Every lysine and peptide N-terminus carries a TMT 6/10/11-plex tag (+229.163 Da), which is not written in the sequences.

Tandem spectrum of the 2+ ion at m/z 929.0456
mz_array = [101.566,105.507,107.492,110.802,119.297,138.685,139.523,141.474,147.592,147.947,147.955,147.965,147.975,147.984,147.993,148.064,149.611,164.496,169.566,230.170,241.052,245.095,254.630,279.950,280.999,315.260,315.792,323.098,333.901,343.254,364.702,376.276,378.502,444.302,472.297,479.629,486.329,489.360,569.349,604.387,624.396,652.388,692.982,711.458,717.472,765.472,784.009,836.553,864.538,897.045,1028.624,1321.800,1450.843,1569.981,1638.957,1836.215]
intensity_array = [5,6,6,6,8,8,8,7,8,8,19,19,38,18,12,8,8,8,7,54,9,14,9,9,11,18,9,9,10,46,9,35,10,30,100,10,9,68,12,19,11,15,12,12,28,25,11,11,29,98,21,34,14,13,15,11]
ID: LEPM[Oxidation]IVPDLDLK
Confidence: 0.99
PTMs: oxidation on M4 | Molecular formula: C79[13C]8H147N15[15N]2O24S | Mass error: +1.7 ppm | Bonds covered: 8 of 11 | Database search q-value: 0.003
Peaks accounted for: intact tag (230.170), a_1 (315.260), b_1 (343.254), y_1 (376.276), a_2 (444.302), b_2 (472.297), y_2 (489.360), b_3 (569.349), y_3 (604.387), b_4-CH4SO (652.388), y_4 (717.472), b_5-CH4SO (765.472), b_6-CH4SO (864.538), p-CH4SO++ (897.045), y_7 (1028.624), y_10-CH4SO (1321.800), y_11-CH4SO (1450.843)

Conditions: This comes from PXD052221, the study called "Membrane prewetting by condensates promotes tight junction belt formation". The biological material was derived from Canis lupus familiaris. Recorded for this sample: strain: MDCK-II. Cleaved with trypsin. The instrument was Orbitrap Fusion Lumos.